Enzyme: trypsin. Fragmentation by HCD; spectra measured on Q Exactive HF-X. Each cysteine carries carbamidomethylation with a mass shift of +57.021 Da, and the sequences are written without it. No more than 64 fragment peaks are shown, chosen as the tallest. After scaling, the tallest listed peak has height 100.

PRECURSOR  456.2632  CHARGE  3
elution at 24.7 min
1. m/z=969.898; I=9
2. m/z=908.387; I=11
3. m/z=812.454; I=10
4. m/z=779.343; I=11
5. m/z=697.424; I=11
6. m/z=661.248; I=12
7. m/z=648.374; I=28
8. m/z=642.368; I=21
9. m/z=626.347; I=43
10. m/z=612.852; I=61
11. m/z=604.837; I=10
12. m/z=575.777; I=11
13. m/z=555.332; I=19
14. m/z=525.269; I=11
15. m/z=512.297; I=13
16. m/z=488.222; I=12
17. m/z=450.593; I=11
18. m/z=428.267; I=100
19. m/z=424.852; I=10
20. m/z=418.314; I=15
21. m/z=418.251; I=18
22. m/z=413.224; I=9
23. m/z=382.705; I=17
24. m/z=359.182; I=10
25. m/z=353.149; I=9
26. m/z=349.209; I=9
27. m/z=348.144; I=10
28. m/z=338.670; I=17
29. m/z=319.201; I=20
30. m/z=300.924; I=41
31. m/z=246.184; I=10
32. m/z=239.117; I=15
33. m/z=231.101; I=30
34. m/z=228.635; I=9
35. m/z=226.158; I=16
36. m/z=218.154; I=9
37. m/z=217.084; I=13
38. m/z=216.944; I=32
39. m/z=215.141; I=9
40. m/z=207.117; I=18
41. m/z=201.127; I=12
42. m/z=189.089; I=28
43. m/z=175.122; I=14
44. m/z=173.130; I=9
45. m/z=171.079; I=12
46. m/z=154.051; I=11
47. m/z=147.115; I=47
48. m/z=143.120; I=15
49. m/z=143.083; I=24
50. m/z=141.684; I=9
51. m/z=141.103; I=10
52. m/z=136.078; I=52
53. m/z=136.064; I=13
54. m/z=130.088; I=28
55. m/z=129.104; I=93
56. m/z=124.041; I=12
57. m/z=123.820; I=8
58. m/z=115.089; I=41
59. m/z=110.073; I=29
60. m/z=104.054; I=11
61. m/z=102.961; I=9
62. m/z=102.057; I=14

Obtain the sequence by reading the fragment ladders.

Neutral mass 1365.768 Da (precursor m/z 456.2632, 3+).

y ions: C-terminus first, starting mass water plus a proton (19.018):
y1 147.115: +128.097 = K
y2 218.154: +71.039 = A
y3 319.201: +101.047 = T
y5 555.332: +236.131 = a gap that may be H + V (this step gives no order)
y6 642.368: +87.036 = S
Gap from the last y ion to MH+: 724.41 = a gap that this step does not resolve

Stepping through the b ions from the N-terminus, beginning from a proton (1.007):
b2 143.083: +142.076 = a gap consistent with A + A
b4 413.224: +270.141 = a gap that may be N + R (this step gives no order)
b5 512.297: +99.073 = V
b6 626.347: +114.050 = N
b8 812.454: +186.107 = a gap that may be S + V (this step gives no order)

Across the two ladders, b 626.347 to the complement of y 642.368: 99.07 = V

Combined: [142.076 Da][270.141 Da]VNVS[236.131 Da]TAK. These steps give only the mass of each gap.

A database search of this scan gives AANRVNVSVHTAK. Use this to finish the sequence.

142.076 = AA (calculated 142.074)
270.141 = NR (calculated 270.144)
236.131 = VH (calculated 236.127)
The whole peptide comes to 1365.748 Da, against 1365.768 measured.

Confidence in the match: confident
What each peak is: 110.073 [imm. H]; 115.089 [a2+]; 129.104 [y1-H2O+]; 130.088 [y1-NH3+]; 143.083 [b2+]; 147.115 [y1+]; 201.127 [y2-NH3+]; 207.117 [b4++]; 218.154 [y2+]; 228.635 [y4++]; 239.117 [b3-H2O+]; 319.201 [y3+]; 413.224 [b4+]; 450.593 [precursor-NH3+++]; 512.297 [b5+]; 555.332 [y5+]; 612.852 [y11++]; 626.347 [b6+]; 642.368 [y6+]; 648.374 [y12++]; 812.454 [b8+]